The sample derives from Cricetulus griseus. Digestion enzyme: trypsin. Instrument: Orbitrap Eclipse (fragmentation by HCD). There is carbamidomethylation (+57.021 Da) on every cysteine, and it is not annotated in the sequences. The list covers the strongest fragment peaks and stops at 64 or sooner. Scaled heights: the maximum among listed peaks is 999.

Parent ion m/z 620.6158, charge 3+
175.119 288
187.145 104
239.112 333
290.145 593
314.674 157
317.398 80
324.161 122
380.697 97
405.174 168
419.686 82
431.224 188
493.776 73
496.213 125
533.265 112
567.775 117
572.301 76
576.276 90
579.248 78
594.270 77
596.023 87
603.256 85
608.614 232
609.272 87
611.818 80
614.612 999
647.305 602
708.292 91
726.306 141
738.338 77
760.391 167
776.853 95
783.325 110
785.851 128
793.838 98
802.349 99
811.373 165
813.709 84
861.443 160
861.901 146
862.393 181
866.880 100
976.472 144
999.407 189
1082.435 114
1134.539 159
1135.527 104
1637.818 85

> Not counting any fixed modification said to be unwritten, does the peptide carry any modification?
No modification to report.

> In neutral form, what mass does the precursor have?
1858.826 Da, which is the difference m/z − 1.00728 multiplied by 3.

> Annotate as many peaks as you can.
175.119 y1; 239.112 b2; 290.145 y2; 324.161 y5++; 380.697 y6++; 405.174 y3; 431.224 y7++; 496.213 b4; 533.265 y4; 567.775 y10++; 579.248 b5-H2O; 614.612 p-H2O+++; 647.305 y5; 708.292 b6-H2O; 726.306 b6; 738.338 y13-H2O++; 760.391 y6; 776.853 b14-H2O++; 783.325 b7; 785.851 b14++; 802.349 y14-H2O++; 811.373 y14++; 861.443 y7; 861.901 y15++; 976.472 y8; 999.407 b9; 1082.435 b10-H2O; 1134.539 y10

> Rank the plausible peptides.
HTQETEGTDTLNKDDR
Est. probability: 99%

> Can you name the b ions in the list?
b2, b4, b6, b7, b9 and b14.